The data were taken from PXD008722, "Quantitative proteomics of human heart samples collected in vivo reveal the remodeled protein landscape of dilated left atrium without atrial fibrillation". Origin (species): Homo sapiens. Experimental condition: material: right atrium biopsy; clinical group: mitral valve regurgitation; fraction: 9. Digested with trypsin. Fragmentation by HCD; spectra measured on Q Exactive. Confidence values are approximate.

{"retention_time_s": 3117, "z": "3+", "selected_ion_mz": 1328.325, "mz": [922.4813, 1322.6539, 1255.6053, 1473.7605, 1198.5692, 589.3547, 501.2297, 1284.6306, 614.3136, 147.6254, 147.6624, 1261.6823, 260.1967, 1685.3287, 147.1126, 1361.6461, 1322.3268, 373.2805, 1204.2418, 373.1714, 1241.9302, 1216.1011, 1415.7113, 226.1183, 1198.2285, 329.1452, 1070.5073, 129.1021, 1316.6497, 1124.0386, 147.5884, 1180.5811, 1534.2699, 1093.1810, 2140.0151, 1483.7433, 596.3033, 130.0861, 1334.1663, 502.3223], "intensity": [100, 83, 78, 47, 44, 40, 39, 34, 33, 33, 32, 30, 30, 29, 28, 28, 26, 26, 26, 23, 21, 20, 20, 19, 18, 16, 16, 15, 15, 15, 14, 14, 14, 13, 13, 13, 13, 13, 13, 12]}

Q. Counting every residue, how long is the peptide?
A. 36 amino acid residues.

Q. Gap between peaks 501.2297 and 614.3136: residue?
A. Taking the difference yields 113.0839, in agreement with leucine or isoleucine (L/I), residue mass 113.0841.

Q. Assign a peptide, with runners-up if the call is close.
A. {"ATAEQISSQTGNKVHAIQC[Carbamidomethyl]DVRDPDMVQNTVSELIK": "confident"}

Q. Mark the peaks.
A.
147.1126 → y1
260.1967 → y2
373.2805 → y3
502.3223 → y4
589.3547 → y5
1261.6823 → y11
1473.7605 → y13
922.4813 → y16^2+
1124.0386 → y19^2+
1180.5811 → y20^2+
1216.1011 → y21^2+
1284.6306 → y22^2+
1334.1663 → y23^2+
1483.7433 → y26^2+
1534.2699 → y27^2+
1685.3287 → y30^2+
373.1714 → b4
501.2297 → b5
614.3136 → b6
1316.6497 → b13
1415.7113 → b14
2140.0151 → b20
1070.5073 → b20^2+
1255.6053 → b23^2+
1361.6461 → b25^2+
129.1021 → y1-H2O
130.0861 → y1-NH3
226.1183 → b3-H2O
596.3033 → b6-H2O
1322.3268 → p-H2O^3+
1322.6539 → p-NH3^3+
329.1452 → internal-AEQ

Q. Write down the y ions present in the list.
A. y1, y2, y3, y4, y5, y11, y13, y16, y19, y20, y21, y22, y23, y26, y27 and y30.

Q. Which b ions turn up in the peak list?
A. b4, b5, b6, b13, b14, b20, b23 and b25.